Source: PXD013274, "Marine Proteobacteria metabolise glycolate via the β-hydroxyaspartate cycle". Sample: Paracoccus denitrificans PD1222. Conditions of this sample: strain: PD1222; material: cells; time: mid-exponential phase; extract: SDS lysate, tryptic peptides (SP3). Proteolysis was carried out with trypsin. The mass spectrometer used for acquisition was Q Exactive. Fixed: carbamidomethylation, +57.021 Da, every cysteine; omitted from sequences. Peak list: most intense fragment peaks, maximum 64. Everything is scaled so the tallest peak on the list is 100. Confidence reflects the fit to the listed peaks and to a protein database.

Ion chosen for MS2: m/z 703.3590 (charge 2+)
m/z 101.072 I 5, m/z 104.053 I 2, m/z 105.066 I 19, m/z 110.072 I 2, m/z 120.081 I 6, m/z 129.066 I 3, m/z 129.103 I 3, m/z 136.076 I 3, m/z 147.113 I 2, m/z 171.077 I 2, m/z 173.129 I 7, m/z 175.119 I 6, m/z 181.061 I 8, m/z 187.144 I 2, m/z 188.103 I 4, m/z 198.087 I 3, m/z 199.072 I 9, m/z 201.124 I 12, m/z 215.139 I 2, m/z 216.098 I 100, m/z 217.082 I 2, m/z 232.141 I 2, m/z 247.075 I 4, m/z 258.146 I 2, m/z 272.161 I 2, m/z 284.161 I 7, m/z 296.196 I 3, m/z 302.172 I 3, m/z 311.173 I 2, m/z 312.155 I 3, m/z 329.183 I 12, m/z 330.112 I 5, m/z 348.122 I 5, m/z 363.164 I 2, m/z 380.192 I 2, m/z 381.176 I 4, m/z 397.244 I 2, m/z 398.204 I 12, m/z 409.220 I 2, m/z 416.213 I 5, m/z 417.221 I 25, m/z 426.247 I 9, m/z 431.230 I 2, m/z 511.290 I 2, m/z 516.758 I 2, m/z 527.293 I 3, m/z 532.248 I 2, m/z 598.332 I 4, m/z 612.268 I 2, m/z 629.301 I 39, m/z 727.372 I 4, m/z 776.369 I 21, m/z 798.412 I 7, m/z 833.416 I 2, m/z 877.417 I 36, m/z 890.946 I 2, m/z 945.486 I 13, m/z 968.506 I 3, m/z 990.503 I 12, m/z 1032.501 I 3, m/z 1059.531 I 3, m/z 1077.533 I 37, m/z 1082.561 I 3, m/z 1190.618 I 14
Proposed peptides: {"SQISLTFPDGNAR": 0.99}
Share of listed intensity explained: 74%; Bonds covered: 9 of 12; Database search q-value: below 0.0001
Peak annotations:
m/z 101.072 I 5 immonium Q, m/z 104.053 I 2 unassigned, m/z 105.066 I 19 unassigned, m/z 110.072 I 2 unassigned, m/z 120.081 I 6 immonium F, m/z 129.066 I 3 unassigned, m/z 129.103 I 3 unassigned, m/z 136.076 I 3 unassigned, m/z 147.113 I 2 unassigned, m/z 171.077 I 2 unassigned, m/z 173.129 I 7 internal IS-CO, m/z 175.119 I 6 y1, m/z 181.061 I 8 unassigned, m/z 187.144 I 2 internal LT-CO, m/z 188.103 I 4 a2, m/z 198.087 I 3 b2-H2O, m/z 199.072 I 9 b2-NH3, m/z 201.124 I 12 internal IS, m/z 215.139 I 2 internal LT, m/z 216.098 I 100 b2, m/z 217.082 I 2 unassigned, m/z 232.141 I 2 unassigned, m/z 247.075 I 4 unassigned, m/z 258.146 I 2 unassigned, m/z 272.161 I 2 unassigned, m/z 284.161 I 7 internal SLT-H2O, m/z 296.196 I 3 unassigned, m/z 302.172 I 3 internal SLT, m/z 311.173 I 2 b3-H2O, m/z 312.155 I 3 b3-NH3, m/z 329.183 I 12 b3, m/z 330.112 I 5 unassigned, m/z 348.122 I 5 unassigned, m/z 363.164 I 2 unassigned, m/z 380.192 I 2 unassigned, m/z 381.176 I 4 unassigned, m/z 397.244 I 2 unassigned, m/z 398.204 I 12 b4-H2O, m/z 409.220 I 2 unassigned, m/z 416.213 I 5 b4, m/z 417.221 I 25 y4, m/z 426.247 I 9 unassigned, m/z 431.230 I 2 unassigned, m/z 511.290 I 2 b5-H2O, m/z 516.758 I 2 unassigned, m/z 527.293 I 3 unassigned, m/z 532.248 I 2 y5, m/z 598.332 I 4 unassigned, m/z 612.268 I 2 y6-NH3, m/z 629.301 I 39 y6, m/z 727.372 I 4 unassigned, m/z 776.369 I 21 y7, m/z 798.412 I 7 unassigned, m/z 833.416 I 2 unassigned, m/z 877.417 I 36 y8, m/z 890.946 I 2 unassigned, m/z 945.486 I 13 unassigned, m/z 968.506 I 3 unassigned, m/z 990.503 I 12 y9, m/z 1032.501 I 3 unassigned, m/z 1059.531 I 3 y10-H2O, m/z 1077.533 I 37 y10, m/z 1082.561 I 3 unassigned, m/z 1190.618 I 14 y11